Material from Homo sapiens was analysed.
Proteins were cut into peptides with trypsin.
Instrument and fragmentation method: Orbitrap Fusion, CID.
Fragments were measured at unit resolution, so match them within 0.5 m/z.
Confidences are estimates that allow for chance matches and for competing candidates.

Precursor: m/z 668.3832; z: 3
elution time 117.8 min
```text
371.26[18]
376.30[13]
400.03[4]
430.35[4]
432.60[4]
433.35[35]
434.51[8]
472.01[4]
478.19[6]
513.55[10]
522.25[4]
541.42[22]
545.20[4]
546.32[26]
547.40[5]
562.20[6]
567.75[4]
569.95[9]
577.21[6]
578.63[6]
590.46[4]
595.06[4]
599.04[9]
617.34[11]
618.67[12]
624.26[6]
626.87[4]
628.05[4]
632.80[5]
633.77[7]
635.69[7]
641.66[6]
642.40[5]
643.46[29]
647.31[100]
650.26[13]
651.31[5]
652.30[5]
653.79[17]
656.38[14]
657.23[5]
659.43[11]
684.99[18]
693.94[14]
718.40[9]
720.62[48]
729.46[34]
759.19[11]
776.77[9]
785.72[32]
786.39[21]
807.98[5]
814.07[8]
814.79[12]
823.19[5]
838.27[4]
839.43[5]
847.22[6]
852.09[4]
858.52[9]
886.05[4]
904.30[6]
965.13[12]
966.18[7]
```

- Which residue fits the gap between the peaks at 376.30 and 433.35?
  The spacing of 57.05 matches glycine (G), whose residue mass is 57.02.

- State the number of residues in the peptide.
  15 residues long.

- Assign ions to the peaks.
  376.30: y1 | 433.35: y2 | 434.51: y2 M+1 | 546.32: y3 | 547.40: y3 M+1 | 562.20: b3 | 569.95: b9-H2O++ | 617.34: y4 | 643.46: b10++ | 684.99: b11-H2O++ | 693.94: b11++ | 718.40: y5 | 729.46: b12++ | 785.72: b13++ | 814.07: y14++ | 814.79: b14++

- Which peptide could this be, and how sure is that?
  1. [+229.1629]-FANHVSGTLETALGK[+229.1629] | 0.99

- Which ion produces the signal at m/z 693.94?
  The m/z 693.94 peak is b11++, meaning the first 11 residues (FANHVSGTLET), charge 2+.

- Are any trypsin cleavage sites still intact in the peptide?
  There are none.